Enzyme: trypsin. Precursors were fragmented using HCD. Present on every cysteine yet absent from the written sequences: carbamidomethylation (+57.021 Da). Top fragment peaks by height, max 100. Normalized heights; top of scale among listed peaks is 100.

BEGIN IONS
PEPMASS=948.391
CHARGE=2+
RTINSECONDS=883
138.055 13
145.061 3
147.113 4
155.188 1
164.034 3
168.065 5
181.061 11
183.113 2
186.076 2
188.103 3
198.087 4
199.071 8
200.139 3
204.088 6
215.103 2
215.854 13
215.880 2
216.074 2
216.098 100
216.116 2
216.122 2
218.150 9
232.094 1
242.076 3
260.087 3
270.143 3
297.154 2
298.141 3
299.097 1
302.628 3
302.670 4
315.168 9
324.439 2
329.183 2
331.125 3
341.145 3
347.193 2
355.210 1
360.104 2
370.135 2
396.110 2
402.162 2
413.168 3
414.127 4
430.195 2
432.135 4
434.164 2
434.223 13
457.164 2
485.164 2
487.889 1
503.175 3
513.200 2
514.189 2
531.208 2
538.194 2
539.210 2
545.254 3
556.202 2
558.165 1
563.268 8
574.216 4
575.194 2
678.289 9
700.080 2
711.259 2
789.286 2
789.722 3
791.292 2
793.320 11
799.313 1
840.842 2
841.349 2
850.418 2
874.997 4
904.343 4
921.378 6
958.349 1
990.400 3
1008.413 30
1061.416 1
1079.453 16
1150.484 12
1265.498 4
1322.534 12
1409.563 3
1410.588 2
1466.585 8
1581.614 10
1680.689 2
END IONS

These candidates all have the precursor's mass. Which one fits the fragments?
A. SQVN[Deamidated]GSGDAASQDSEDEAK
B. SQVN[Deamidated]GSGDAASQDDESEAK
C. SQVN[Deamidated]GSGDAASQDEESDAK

B (SQVN[Deamidated]GSGDAASQDDESEAK). Matched b and y ions: 19 for A, 21 for B and 18 for C.

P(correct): 99%
Annotated peaks:
- 145.061: GS internal
- 147.113: y1
- 188.103: a2
- 198.087: b2-18
- 199.071: b2-17
- 200.139: y2-18
- 215.103: VN[Deamidated] internal
- 216.098: b2
- 218.150: y2
- 242.076: N[Deamidated]GS-18 internal
- 260.087: N[Deamidated]GS internal
- 297.154: b3-18
- 298.141: b3-17
- 315.168: b3
- 329.183: y3-18
- 331.125: SQD internal
- 347.193: y3
- 360.104: DDE internal
- 402.162: ASQD internal
- 413.168: b4-17
- 430.195: b4
- 434.223: y4
- 545.254: y5-18
- 563.268: y5
- 678.289: y6
- 793.320: y7
- 799.313: b9-18
- 840.842: y17^2+
- 841.349: y17^2+ M+1
- 904.343: y8-17
- 921.378: y8
- 990.400: y9-18
- 1008.413: y9
- 1079.453: y10
- 1150.484: y11
- 1265.498: y12
- 1322.534: y13
- 1409.563: y14
- 1466.585: y15
- 1581.614: y16
- 1680.689: y17